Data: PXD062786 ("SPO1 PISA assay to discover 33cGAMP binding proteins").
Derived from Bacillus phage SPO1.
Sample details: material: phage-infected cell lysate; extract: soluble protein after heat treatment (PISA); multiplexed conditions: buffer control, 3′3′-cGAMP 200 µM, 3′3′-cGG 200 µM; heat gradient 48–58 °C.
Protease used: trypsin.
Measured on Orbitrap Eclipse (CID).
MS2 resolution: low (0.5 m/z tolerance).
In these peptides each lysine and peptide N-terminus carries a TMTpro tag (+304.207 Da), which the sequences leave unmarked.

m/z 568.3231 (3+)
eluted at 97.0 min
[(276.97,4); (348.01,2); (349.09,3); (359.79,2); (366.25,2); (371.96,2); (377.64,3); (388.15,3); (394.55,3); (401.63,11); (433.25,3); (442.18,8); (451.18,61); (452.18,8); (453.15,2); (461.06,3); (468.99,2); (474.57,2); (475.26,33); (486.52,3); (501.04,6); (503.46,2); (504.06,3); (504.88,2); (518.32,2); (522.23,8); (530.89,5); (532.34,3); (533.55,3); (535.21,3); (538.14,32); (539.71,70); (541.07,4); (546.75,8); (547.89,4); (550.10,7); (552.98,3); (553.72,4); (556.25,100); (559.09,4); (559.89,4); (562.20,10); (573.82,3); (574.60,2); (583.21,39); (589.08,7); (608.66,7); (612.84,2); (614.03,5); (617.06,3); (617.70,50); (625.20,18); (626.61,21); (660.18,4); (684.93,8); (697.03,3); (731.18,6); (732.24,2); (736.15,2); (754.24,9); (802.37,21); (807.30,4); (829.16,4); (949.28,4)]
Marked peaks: 451.18 y1 +K, 538.14 y2 +S, 625.20 y3 +S, 754.24 y4 +E, 522.23 y7(2+) +AAM[Oxidation], 660.18 b3 +IIE, 802.37 b5 +AA, 401.63 b5(2+), 949.28 b6 +M[Oxidation], 475.26 b6(2+), 539.71 b7(2+) +E, 583.21 b8(2+) +S, 626.61 b9(2+) +S, 442.18 y5-H2O(2+), 617.70 b9-H2O(2+), 562.20 p-H2O(3+), 452.18 y1 13C
Interpretation: IIEAAM[Oxidation]ESSK, probability 99%
Error: +0.4 ppm; Share of listed intensity explained: 61%; Bonds covered: 6 of 9; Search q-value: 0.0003; Precursor neutral mass: 1701.947 Da